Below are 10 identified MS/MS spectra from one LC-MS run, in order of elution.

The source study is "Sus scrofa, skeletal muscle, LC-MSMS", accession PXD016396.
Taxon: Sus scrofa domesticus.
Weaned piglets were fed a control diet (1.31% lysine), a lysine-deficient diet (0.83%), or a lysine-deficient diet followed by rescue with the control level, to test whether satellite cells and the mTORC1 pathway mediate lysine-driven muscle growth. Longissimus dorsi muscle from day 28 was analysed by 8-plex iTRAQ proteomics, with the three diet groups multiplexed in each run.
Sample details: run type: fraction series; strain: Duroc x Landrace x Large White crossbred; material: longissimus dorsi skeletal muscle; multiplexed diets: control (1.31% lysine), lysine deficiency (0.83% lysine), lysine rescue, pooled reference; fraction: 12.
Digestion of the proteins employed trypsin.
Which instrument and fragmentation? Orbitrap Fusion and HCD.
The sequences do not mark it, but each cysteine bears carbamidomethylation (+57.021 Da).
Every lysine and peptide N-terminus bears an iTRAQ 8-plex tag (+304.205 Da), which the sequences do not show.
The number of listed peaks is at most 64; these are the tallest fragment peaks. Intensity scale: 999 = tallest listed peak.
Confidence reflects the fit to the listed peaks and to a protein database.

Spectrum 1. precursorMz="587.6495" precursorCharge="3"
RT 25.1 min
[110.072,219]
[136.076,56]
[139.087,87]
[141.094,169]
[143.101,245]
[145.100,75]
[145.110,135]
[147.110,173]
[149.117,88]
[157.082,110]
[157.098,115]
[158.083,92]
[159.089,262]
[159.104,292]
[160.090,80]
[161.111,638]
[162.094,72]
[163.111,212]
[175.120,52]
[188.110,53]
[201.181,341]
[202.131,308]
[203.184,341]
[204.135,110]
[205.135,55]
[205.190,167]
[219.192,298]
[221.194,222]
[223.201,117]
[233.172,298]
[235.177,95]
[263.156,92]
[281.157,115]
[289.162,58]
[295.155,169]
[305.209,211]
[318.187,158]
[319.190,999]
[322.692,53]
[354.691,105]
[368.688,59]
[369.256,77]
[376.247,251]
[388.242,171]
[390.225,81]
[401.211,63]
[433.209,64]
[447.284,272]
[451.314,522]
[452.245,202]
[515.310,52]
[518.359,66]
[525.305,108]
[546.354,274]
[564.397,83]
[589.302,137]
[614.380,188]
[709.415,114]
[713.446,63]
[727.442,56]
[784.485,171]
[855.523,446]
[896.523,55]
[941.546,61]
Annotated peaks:
  451.314 y1 +K
  564.397 y2 +L
  896.523 y6
  452.245 b1 +M[+15.9949]
  589.302 b2 +H
  295.155 b2++
  368.688 b3++ +F
  433.209 b4++ +E
  525.305 b2-CH4SO
  110.072 imm(H)
  305.209 tag ion
Candidates: {"M[+15.9949]HFESGSTLK": "90%"}
Elemental formula: C63[13C]14H125N19[15N]2O23S
Cleavages seen: 6 of 9

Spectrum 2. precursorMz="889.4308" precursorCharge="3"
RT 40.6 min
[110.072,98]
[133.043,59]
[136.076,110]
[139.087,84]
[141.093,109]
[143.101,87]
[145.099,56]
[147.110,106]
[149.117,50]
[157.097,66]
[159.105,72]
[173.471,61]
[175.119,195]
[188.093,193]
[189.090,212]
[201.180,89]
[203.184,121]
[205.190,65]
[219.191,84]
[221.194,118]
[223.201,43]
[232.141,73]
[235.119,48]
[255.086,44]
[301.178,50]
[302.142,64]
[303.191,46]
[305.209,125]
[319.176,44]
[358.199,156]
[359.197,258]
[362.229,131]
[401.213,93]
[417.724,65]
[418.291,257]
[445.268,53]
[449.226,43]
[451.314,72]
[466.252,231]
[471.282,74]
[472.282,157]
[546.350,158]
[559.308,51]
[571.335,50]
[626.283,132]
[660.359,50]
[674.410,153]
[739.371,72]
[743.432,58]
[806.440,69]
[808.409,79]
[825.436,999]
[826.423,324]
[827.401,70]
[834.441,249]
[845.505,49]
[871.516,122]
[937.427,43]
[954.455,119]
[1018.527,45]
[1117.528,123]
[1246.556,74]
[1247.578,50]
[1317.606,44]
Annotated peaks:
  175.119 y1 +R
  232.141 y2 +G
  466.252 y4 +PH
  626.283 y5 +C
  739.371 y6 +L
  954.455 y8 +QS
  1117.528 y9 +Y
  1246.556 y10 +E
  1317.606 y11 +A
  418.291 b1 +I
  546.350 b2 +Q
  674.410 b3 +Q
  834.441 b4 +C
  1018.527 b6 +PS
  449.226 y4-NH3
  937.427 y8-NH3
  110.072 imm(H)
  133.043 imm(C(cam))
  136.076 imm(Y)
Candidates: {"IQQCPSTETAEYQSLCPHGR": "90%"}
Elemental formula: C104[13C]7H176N33[15N]O38S2
Cleavages seen: 14 of 19

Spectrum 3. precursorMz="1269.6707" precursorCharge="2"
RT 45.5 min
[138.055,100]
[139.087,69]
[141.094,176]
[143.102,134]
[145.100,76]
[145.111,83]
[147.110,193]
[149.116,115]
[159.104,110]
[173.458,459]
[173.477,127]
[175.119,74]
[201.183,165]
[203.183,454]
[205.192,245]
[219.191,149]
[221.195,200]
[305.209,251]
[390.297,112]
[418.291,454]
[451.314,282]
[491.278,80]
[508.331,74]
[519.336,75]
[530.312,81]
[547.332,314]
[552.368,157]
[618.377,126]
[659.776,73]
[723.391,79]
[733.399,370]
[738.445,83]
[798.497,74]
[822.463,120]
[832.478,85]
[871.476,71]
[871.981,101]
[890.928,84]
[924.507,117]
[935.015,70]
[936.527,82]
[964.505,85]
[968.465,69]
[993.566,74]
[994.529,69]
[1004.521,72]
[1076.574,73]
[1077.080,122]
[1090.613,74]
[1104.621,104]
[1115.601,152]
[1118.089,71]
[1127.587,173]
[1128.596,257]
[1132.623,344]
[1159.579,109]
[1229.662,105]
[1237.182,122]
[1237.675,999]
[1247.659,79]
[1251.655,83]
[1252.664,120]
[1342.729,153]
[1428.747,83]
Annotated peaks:
  451.314 y1 +K
  552.368 y2 +T
  738.445 y3 +W
  418.291 b1 +L
  547.332 b2 +E
  618.377 b3 +A
  733.399 b4 +D
  832.478 b5 +V
  1132.623 b8 +SGR
  1229.662 b9 +P
  1342.729 y9-CH4SO
  1115.601 b8-NH3
  390.297 a1
  519.336 a2
  1104.621 a8
  1237.675 p-CH4SO++
  305.209 tag ion
Candidates: {"LEADVSGRPPPTM[+15.9949]EWTK": "99%"}
Elemental formula: C98[13C]14H180N28[15N]2O34S
Cleavages seen: 10 of 16

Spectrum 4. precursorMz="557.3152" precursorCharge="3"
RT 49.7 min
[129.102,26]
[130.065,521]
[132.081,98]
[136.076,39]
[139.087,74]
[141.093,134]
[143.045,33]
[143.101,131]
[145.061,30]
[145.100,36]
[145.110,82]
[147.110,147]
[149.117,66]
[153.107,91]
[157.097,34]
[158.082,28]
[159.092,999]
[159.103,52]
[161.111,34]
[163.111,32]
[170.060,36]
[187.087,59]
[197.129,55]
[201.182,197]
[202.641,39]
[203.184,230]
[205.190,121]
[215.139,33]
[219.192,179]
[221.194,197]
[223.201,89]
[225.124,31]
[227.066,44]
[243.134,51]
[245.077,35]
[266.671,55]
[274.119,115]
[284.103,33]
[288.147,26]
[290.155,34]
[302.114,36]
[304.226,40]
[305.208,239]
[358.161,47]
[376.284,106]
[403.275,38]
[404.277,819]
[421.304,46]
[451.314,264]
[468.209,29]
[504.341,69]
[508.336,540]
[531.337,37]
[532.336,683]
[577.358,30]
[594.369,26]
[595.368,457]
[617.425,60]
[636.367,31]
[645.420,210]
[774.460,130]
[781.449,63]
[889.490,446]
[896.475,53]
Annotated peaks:
  451.314 y1 +K
  508.336 y2 +G
  595.368 y3 +S
  781.449 y4 +W
  896.475 y5 +D
  404.277 b1 +V
  532.336 b2 +Q
  645.420 b3 +L
  774.460 b4 +E
  889.490 b5 +D
  577.358 y3-H2O
  376.284 a1
  504.341 a2
  617.425 a3
  145.061 int(SG)
  215.139 int(LE-CO)
  225.124 int(LE-H2O)
  227.066 int(ED-H2O)
  243.134 int(LE)
  245.077 int(ED)
  274.119 int(WS)
  302.114 int(DW)
  358.161 int(LED)
  159.092 imm(W)
  305.208 tag ion
Candidates: {"VQLEDWSGK": "99%"}
Elemental formula: C61[13C]14H120N18[15N]2O22
Cleavages seen: 8 of 8

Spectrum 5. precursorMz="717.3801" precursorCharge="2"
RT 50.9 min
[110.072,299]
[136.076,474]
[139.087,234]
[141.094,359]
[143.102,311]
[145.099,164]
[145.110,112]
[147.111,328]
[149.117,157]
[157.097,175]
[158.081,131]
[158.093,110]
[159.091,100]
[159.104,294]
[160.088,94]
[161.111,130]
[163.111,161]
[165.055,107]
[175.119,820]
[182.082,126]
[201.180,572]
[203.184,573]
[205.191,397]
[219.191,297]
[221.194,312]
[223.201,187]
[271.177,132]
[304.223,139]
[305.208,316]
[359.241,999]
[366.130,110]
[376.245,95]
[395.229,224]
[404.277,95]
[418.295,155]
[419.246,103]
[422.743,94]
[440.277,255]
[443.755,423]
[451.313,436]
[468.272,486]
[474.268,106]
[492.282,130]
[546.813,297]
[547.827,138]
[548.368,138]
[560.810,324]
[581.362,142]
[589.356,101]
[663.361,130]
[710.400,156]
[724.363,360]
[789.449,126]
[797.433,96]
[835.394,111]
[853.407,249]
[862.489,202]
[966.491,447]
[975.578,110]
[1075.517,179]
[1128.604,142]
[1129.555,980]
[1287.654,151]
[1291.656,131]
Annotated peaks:
  175.119 y1 +R
  359.241 y3 +AI
  474.268 y4 +D
  724.363 y6 +SY
  853.407 y7 +E
  966.491 y8 +L
  468.272 b1 +Y
  581.362 b2 +L
  710.400 b3 +E
  797.433 b4 +S
  1075.517 b6 +YD
  158.093 y1-NH3
  271.177 y2-NH3
  835.394 y7-H2O
  440.277 a1
  366.130 int(SYD)
  136.076 imm(Y)
Candidates: {"YLESYDAIR": "99%"}
Elemental formula: C58[13C]7H100N15[15N]O20
Cleavages seen: 7 of 8

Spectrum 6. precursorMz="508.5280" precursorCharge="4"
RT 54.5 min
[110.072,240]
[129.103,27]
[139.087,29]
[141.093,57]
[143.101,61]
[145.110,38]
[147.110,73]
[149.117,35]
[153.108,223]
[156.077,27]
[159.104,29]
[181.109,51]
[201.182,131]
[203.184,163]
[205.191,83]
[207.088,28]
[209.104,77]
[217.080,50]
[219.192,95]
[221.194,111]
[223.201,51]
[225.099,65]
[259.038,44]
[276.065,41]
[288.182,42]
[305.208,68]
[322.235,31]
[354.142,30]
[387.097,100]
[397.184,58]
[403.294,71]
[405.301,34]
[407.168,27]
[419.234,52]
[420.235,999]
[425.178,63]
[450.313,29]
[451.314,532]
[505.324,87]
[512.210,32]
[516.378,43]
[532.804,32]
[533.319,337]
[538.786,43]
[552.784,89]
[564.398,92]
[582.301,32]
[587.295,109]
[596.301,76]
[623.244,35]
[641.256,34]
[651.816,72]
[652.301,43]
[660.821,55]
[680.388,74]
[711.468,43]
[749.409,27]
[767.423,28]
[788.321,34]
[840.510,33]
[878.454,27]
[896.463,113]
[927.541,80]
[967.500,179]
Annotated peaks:
  451.314 y1 +K
  564.398 y2 +L
  711.468 y3 +F
  840.510 y4 +E
  927.541 y5 +S
  532.804 y6++ +H
  420.235 b1 +D
  533.319 b2 +L
  680.388 b3 +F
  767.423 b4 +S
  896.463 b5 +E
  967.500 b6 +A
  552.784 b7++ +H
  596.301 b8++ +S
  660.821 b9++ +E
  749.409 b4-H2O
  878.454 b5-H2O
  587.295 b8-H2O++
  651.816 b9-H2O++
  505.324 a2
  181.109 int(AH-CO)
  207.088 int(HS-H2O)
  209.104 int(AH)
  217.080 int(SE)
  225.099 int(HS)
  354.142 int(HSE)
  425.178 int(SEAH)
  110.072 imm(H)
Candidates: {"DLFSEAHSEFLK": "99%"}
Elemental formula: C79[13C]14H143N21[15N]2O27
Cleavages seen: 11 of 11

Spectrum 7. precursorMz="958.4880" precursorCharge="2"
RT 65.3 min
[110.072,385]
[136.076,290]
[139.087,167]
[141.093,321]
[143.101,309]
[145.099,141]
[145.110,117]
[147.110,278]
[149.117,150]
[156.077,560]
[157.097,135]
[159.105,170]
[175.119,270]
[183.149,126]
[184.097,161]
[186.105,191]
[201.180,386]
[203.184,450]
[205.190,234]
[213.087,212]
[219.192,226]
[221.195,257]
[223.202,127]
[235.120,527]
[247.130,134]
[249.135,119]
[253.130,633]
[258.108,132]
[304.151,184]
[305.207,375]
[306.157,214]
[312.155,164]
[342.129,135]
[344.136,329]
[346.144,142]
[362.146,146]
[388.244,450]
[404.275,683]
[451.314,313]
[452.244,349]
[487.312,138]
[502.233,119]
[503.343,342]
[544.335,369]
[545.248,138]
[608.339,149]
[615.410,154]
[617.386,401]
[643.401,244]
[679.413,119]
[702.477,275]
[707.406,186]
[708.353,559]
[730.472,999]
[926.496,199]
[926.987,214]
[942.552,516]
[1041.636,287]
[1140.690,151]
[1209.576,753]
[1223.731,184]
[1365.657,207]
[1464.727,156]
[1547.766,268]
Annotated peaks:
  175.119 y1 +R
  708.353 y6
  1209.576 y11
  1365.657 y13 +GV
  1464.727 y14 +V
  452.244 b1 +M[+15.9949]
  608.339 b3 +VG
  707.406 b4 +V
  679.413 a4
  926.496 p-CH4SO++
Candidates: {"M[+15.9949]VGVPAAFDMMLTGR": "90%"}
Elemental formula: C76[13C]7H138N21[15N]O23S3
Cleavages seen: 6 of 14

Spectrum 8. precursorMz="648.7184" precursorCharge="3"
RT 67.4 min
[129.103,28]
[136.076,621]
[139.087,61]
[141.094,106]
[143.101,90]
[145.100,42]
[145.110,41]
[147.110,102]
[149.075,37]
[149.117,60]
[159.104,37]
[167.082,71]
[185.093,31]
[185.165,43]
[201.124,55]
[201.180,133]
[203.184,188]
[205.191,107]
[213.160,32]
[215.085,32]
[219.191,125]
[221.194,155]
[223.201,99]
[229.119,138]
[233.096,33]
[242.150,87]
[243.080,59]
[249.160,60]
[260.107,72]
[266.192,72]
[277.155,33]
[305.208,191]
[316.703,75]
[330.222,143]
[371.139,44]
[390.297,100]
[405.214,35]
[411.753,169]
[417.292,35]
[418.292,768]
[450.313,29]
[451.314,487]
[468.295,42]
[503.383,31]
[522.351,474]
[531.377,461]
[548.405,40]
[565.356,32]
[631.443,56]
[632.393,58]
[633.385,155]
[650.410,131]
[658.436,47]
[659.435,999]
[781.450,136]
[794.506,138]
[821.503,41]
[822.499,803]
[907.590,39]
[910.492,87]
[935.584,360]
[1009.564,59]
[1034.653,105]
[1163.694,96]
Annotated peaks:
  451.314 y1 +K
  522.351 y2 +A
  650.410 y3 +Q
  781.450 y4 +M
  910.492 y5 +E
  1009.564 y6 +V
  418.292 b1 +I
  531.377 b2 +I
  659.435 b3 +Q
  822.499 b4 +Y
  935.584 b5 +I
  1034.653 b6 +V
  1163.694 b7 +E
  633.385 y3-NH3
  390.297 a1
  503.383 a2
  631.443 a3
  794.506 a4
  907.590 a5
  185.165 int(IV-CO)
  201.124 int(VE-CO)
  213.160 int(IV)
  229.119 int(VE)
  242.150 int(IQ)
  249.160 int(YI-CO)
  260.107 int(MQ)
  277.155 int(YI)
  405.214 int(IQY)
  136.076 imm(Y)
Candidates: {"IIQYIVEMQAK": "99%"}
Elemental formula: C75[13C]14H150N20[15N]2O23S
Cleavages seen: 10 of 10

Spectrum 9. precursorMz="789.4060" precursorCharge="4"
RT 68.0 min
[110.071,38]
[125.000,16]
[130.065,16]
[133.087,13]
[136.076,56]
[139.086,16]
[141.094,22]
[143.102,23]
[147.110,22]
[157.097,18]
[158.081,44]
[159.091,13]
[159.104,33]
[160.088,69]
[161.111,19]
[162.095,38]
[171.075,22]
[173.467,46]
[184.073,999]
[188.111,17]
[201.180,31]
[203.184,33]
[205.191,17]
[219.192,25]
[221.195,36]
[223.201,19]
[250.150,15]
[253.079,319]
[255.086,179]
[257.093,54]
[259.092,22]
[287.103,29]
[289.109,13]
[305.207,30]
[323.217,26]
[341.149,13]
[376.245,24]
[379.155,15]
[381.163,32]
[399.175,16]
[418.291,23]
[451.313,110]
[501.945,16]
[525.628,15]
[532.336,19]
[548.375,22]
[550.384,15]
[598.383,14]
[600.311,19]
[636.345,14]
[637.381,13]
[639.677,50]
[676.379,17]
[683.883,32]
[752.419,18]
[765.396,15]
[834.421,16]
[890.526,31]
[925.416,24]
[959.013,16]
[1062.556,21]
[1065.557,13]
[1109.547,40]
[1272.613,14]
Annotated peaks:
  451.313 y1 +K
  550.384 y2 +V
  890.526 y5 +PDQ
  636.345 b3 +TTE
  765.396 b4 +E
  925.416 b5 +C
  1109.547 b7 +LA
  1272.613 b8 +Y
  136.076 imm(Y)
Candidates: {"TTEECLAYFGVSETTGLTPDQVK": "90%"}
Elemental formula: C124[13C]14H220N32[15N]2O47S
Cleavages seen: 8 of 22

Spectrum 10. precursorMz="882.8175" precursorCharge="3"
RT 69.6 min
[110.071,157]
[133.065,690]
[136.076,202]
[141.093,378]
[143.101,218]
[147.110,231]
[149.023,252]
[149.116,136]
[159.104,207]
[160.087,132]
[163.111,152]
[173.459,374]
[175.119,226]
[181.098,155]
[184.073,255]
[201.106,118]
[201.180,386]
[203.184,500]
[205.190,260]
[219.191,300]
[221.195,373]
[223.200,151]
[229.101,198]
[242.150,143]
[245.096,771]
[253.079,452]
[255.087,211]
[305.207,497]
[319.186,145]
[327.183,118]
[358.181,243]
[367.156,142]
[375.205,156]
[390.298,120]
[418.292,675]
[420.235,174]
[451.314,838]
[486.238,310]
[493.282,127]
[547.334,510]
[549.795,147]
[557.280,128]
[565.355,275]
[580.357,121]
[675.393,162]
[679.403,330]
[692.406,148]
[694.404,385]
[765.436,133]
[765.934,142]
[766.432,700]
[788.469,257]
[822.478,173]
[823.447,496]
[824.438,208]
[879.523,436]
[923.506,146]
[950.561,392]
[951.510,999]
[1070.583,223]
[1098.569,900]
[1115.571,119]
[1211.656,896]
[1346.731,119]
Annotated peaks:
  451.314 y1 +K
  565.355 y2 +N
  679.403 y3 +N
  766.432 y4 +S
  879.523 y5 +I
  950.561 y6 +A
  418.292 b1 +I
  547.334 b2 +E
  694.404 b3 +F
  823.447 b4 +E
  951.510 b5 +Q
  1098.569 b6 +F
  1211.656 b7 +L
  375.205 y4-NH3++
  765.934 y11-H2O++
  390.298 a1
  923.506 a5
  1070.583 a6
  242.150 int(LQ)
  245.096 int(PM[+15.9949])
  486.238 int(PM[+15.9949]LQ)
Candidates: {"IEFEQFLPM[+15.9949]LQAISNNK": "99%"}
Elemental formula: C106[13C]14H192N28[15N]2O34S
Cleavages seen: 13 of 16